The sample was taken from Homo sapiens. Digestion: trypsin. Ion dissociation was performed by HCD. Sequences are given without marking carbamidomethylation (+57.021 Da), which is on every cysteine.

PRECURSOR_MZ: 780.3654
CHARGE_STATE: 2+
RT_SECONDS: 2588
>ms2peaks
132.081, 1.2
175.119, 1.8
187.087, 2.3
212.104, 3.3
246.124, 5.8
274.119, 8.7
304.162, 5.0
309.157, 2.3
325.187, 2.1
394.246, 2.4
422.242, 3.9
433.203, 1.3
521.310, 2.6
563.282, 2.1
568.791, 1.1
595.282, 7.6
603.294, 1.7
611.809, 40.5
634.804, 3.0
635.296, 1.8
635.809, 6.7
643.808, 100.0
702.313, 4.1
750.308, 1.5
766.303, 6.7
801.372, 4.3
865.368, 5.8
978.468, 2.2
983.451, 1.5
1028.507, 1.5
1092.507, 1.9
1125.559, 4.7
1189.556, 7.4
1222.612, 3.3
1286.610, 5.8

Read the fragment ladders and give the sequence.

The precursor ion (m/z 780.3654, charge 2+) has a neutral mass of 1558.716 Da.

y series from the C-terminal end, starting value H2O + H+ (19.018):
y1 175.119: +156.101 = R
y2 304.162: +129.043 = E
y3 433.203: +129.041 = E
y? 766.303: +333.100 = a gap that fits M(+15.99) + W (order open)
y? 865.368: +99.065 = V
y? 978.468: +113.100 = L/I
y? 1092.507: +114.039 = N
y? 1189.556: +97.049 = P
y? 1286.610: +97.054 = P
Difference between MH+ and the last y ion: 273.11 = a gap that fits C(+57.02) + L/I, or S + W (order open)

The steps fix <273.11>PPNLV<333.100>EER, where a mass stands for residues that they leave open. Mass does not tell L from I, so L stands for either.

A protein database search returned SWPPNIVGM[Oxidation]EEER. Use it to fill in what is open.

Gap 273.11 -> SW (273.111)
Gap 333.100 -> GM[Oxidation]E (333.099)
Calculated mass 1558.709 Da; observed 1558.716 Da.

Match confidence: 99%
Labelled peaks:
  175.119 y1
  212.104 int PN
  246.124 a2
  274.119 b2
  304.162 y2
  309.157 int PPN
  325.187 int PNI
  422.242 int PPNI
  433.203 y3
  521.310 int PPNIV
  563.282 y10-CH4SO++
  595.282 y10++
  611.809 y11-CH4SO++
  634.804 y11-H2O++
  635.296 y11-NH3++
  643.808 y11++
  702.313 y6-CH4SO
  766.303 y6
  801.372 y7-CH4SO
  865.368 y7
  978.468 y8
  1028.507 y9-CH4SO
  1092.507 y9
  1125.559 y10-CH4SO
  1189.556 y10
  1222.612 y11-CH4SO
  1286.610 y11